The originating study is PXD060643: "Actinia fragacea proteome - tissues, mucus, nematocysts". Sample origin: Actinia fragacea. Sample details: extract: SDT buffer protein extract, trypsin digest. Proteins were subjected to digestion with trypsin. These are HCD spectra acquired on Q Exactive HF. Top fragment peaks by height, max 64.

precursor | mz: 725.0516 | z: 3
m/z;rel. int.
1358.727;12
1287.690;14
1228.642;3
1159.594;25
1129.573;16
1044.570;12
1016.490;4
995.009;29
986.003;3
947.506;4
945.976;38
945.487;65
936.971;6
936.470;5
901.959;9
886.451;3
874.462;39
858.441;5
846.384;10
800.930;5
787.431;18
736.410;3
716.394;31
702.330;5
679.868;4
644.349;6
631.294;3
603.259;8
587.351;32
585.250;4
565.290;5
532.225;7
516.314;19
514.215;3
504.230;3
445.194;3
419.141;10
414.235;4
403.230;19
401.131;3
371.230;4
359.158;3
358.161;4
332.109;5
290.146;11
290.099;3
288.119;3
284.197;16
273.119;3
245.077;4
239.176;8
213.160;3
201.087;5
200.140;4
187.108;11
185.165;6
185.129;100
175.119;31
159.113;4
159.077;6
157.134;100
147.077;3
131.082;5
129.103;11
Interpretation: ALVSSDELAKDVASAEALIDR
Chance of being right: 0.99
Modified residues: none
Elemental formula: C92H157N25O35
Precursor error: +2.6 ppm
Matched intensity: 80%
Bonds covered: 19 of 20
Source protein: Spectrin alpha chain, non-erythrocytic 1-like (LOC116308157, A0A6P8J9G7)
Location: 1307-1327
Assigned peaks: 131.082 -> int. AS-CO; 157.134 -> a2; 159.077 -> int. AS; 159.113 -> int. VS-CO; 175.119 -> y1; 185.129 -> b2; 185.165 -> int. LV-CO; 187.108 -> int. VS; 200.140 -> int. AK; 201.087 -> int. AE; 213.160 -> int. LV; 245.077 -> int. DE; 273.119 -> y2-NH3; 284.197 -> b3; 288.119 -> int. SAE; 290.099 -> int. SSD; 290.146 -> y2; 332.109 -> int. SDE; 358.161 -> int. DEL; 359.158 -> int. ASAE; 371.230 -> b4; 403.230 -> y3; 414.235 -> int. AKDV; 419.141 -> int. SSDE; 445.194 -> int. SDEL; 516.314 -> y4; 565.290 -> b11++; 587.351 -> y5; 644.349 -> y12++; 679.868 -> y13++; 702.330 -> b7; 716.394 -> y6; 736.410 -> y14++; 787.431 -> y7; 800.930 -> y15++; 858.441 -> y16++; 874.462 -> y8; 886.451 -> b9; 901.959 -> y17++; 936.470 -> y18-H2O++; 936.971 -> y18-NH3++; 986.003 -> y19-H2O++; 995.009 -> y19++; 1044.570 -> y10; 1129.573 -> b11; 1159.594 -> y11; 1228.642 -> b12; 1287.690 -> y12; 1358.727 -> y13